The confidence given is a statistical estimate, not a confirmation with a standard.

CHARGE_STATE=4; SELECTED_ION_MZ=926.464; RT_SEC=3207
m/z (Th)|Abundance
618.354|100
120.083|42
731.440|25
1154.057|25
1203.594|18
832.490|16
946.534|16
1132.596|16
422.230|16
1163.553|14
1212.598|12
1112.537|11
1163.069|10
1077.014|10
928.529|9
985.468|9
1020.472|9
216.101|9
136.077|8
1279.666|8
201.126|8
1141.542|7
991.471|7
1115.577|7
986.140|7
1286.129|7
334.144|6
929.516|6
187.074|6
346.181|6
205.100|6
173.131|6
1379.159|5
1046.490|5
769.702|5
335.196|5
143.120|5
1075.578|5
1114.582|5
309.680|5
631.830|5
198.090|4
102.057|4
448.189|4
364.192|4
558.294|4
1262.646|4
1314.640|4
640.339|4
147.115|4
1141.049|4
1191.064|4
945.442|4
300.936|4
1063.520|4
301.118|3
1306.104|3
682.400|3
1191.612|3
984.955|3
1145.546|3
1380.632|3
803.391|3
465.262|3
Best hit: ISYIN[Deamidated]AHGTATGANDSGEAHAIATVFGENTLPVSSTK
Confidence: 40%
Other contenders: ISYINAHGTATGAN[Deamidated]DSGEAHAIATVFGENTLPVSSTK (40%); anything else (20%)
The peaks do not settle the modification site.
Measured neutral mass: 3701.827 Da
Peak assignments for the first candidate:
102.06,imm. E
120.08,imm. F
136.08,imm. Y
147.12,y1
173.13,a2
187.07,internal N[Deamidated]A
198.09,internal NT-H2O
201.13,b2
205.10,internal FG
216.10,internal NT
301.12,internal AND
309.68,y6++
334.14,internal FGE
335.20,y3
346.18,b3-H2O
364.19,b3
422.23,y4
448.19,internal FGEN
465.26,y9-NH3++
558.29,y11-NH3++
618.35,y6
631.83,y12-NH3++
640.34,y12++
731.44,y7
832.49,y8
928.53,y9-H2O
929.52,y9-NH3
946.53,y9
984.96,b20++
991.47,b30+++
1020.47,b21++
1075.58,y10
1077.01,b22++
1112.54,b23++
1114.58,y11-H2O
1115.58,y11-NH3
1132.60,y11
1154.06,b24-H2O++
1203.59,b25-H2O++
1212.60,b25++
1262.65,y12-NH3
1279.67,y12
1286.13,b26++
1314.64,b27++
1379.16,b28++

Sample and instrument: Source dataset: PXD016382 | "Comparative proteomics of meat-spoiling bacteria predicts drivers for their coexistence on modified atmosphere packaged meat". Sample conditions: material: bacterial cells; medium: meat simulation medium; time: exponential growth phase. Peptides were generated by digestion with trypsin. How were the spectra acquired? On Q Exactive HF-X, using HCD.